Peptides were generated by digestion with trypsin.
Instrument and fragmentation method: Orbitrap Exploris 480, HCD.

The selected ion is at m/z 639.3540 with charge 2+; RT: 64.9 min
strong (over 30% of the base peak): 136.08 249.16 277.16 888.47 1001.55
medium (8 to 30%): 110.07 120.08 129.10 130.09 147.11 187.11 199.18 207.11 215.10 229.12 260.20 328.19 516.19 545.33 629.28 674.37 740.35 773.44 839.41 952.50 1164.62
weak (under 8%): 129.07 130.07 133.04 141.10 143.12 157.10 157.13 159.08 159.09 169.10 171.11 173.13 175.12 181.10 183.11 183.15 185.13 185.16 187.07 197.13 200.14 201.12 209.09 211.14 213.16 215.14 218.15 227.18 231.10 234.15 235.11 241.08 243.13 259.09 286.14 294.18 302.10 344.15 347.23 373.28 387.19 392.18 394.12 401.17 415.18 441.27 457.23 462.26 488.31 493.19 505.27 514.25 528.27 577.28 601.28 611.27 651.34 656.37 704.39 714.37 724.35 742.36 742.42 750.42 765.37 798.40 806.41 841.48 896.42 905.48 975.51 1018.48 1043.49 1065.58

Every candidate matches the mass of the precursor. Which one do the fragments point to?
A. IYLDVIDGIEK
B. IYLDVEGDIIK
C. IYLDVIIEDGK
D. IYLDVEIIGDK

Result: B, IYLDVEGDIIK. How many b and y ions does each candidate match? 8 for A, 12 for B, 8 for C and 9 for D.

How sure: confident, 99%
Annotation:
- 129.10: y(1)-H2O
- 130.09: y(1)-NH3
- 136.08: imm Y
- 147.11: y(1)
- 159.08: internal EG-CO
- 187.07: internal EG
- 187.11: internal DV-CO
- 199.18: internal II-CO
- 201.12: internal LD-CO
- 215.10: internal DV
- 227.18: internal II
- 229.12: internal LD
- 249.16: a(2)
- 260.20: y(2)
- 277.16: b(2)
- 286.14: internal VEG
- 302.10: internal EGD
- 328.19: internal LDV
- 344.15: internal DVE
- 373.28: y(3)
- 392.18: internal YLD
- 401.17: internal DVEG
- 415.18: internal EGDI
- 457.23: internal LDVE
- 488.31: y(4)
- 505.27: b(4)
- 545.33: y(5)
- 656.37: y(6)-H2O
- 674.37: y(6)
- 773.44: y(7)
- 888.47: y(8)
- 1001.55: y(9)
- 1164.62: y(10)